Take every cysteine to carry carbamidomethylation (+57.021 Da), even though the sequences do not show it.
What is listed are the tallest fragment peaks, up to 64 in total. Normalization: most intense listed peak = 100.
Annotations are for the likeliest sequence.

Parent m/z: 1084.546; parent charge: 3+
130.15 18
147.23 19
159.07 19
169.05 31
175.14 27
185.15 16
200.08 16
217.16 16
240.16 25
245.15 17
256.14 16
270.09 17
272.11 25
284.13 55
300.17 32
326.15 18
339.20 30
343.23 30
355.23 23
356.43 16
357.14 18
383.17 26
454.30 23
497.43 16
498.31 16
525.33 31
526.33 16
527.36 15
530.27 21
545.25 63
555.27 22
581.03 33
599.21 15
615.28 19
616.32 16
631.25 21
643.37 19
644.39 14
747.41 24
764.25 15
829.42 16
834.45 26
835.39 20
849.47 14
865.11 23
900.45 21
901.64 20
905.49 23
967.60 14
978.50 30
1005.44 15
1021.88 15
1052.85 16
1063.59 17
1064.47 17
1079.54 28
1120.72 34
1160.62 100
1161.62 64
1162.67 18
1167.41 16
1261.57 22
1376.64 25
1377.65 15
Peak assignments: 175.14 (y1), 272.11 (y2), 343.23 (y3), 527.36 (y5), 747.41 (y7), 834.45 (y8), 905.49 (y9), 1063.59 (y11), 1160.62 (y12), 581.03 (y12(2+)), 1261.57 (y13), 1376.64 (y14), 300.17 (b3), 900.45 (b9), 326.15 (y3-17), 169.05 (b2-18), 159.07 (a2), 1161.62 (y12+i), 1377.65 (y14+i)
ID: ADLAPADVFLPGDSPAPAAVDTPGTASGYALAPR [good]
Mods: none; Theoretical neutral mass: 3250.6146 Da; Explained intensity: 37%; Bonds covered: 13 of 33; Measured neutral mass: 3250.616 Da; Stretches of unproven order: A1-L3, A4-F9, L10-V20, G24-T25, G28-Y29, A30-L31

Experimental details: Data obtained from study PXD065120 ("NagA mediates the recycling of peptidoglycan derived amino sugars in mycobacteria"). The sample originates from Mycolicibacterium smegmatis. Conditions of this sample: material: whole cells; medium: Middlebrook 7H9; time: mid-exponential phase (OD600 0.8); genotype: nagA deletion mutant. The protease here was trypsin. The data come from Orbitrap Fusion. MS2 resolution: low (0.5 m/z tolerance).